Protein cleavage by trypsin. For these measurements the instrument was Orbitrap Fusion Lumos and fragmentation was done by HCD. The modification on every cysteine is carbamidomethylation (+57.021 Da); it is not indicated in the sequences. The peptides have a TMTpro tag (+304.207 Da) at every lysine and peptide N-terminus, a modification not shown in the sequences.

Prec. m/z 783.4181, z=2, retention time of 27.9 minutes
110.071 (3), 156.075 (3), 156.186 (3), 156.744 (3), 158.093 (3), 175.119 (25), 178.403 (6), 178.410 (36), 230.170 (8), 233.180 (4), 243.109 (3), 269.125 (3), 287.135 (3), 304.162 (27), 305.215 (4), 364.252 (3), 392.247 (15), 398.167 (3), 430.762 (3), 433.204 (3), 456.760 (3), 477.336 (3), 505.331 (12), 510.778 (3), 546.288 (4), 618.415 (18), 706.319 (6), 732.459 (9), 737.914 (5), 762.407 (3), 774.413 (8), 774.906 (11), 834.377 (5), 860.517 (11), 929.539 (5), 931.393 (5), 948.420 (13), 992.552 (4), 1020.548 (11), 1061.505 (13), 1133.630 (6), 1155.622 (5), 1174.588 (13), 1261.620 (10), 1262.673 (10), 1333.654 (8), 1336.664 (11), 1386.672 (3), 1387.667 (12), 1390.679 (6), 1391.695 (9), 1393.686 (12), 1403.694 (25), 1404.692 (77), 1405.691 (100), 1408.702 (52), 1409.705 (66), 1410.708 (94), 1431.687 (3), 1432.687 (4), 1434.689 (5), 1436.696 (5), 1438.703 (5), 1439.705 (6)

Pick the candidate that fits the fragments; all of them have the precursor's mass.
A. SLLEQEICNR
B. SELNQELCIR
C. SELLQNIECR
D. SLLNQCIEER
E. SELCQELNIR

Choose D, SLLNQCIEER.

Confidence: 99%
Ion assignments: 158.09 = y1-NH3, 175.12 = y1, 287.14 = y2-NH3, 304.16 = y2, 305.22 = intact tag, 364.25 = a1, 392.25 = b1, 433.20 = y3, 477.34 = a2, 505.33 = b2, 546.29 = y4, 618.42 = b3, 706.32 = y5, 732.46 = b4, 774.41 = precursor-H2O++, 774.91 = precursor-NH3++, 834.38 = y6, 860.52 = b5, 931.39 = y7-NH3, 948.42 = y7, 992.55 = a6, 1020.55 = b6, 1061.51 = y8, 1133.63 = b7, 1174.59 = y9, 1262.67 = b8